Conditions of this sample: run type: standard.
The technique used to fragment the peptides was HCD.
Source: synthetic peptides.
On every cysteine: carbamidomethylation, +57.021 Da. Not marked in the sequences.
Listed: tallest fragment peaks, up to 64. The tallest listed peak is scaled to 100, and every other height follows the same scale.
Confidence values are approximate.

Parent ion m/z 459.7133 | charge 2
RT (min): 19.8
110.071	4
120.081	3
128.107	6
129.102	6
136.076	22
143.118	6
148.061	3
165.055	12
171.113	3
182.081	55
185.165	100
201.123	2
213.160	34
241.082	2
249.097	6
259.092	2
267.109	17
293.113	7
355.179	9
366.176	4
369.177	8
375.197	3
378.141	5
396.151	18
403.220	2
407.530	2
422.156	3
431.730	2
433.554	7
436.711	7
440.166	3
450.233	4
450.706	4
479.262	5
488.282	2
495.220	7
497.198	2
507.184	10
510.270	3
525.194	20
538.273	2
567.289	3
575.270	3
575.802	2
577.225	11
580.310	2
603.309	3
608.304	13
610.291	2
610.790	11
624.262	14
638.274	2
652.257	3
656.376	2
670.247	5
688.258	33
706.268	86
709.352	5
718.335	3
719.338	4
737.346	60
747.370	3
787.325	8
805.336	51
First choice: LVEHEEY (near certain)
PTMs: none; Molecular formula: C41H59N9O15; Precursor error: -1.1 ppm; Share of listed intensity explained: 80%; Bond coverage: 6 of 6; Observed mass: 917.412 Da; Order taken from the database: none
Matched peaks: 110.07: immonium H, 136.08: immonium Y, 182.08: y1, 185.17: a2, 213.16: b2, 241.08: internal EE-H2O, 249.10: internal EH-H2O, 259.09: internal EE, 267.11: internal EH, 293.11: y2-H2O, 366.18: internal VEH, 369.18: b6^2+, 378.14: internal EHE-H2O, 396.15: internal EHE, 422.16: y3-H2O, 440.17: y3, 450.71: prec-H2O^2+, 479.26: b4, 495.22: internal VEHE, 525.19: internal EHEE, 577.23: y4, 580.31: a5, 608.30: b5, 688.26: y5-H2O, 706.27: y5, 709.35: a6, 719.34: b6-H2O, 737.35: b6, 787.33: y6-H2O, 805.34: y6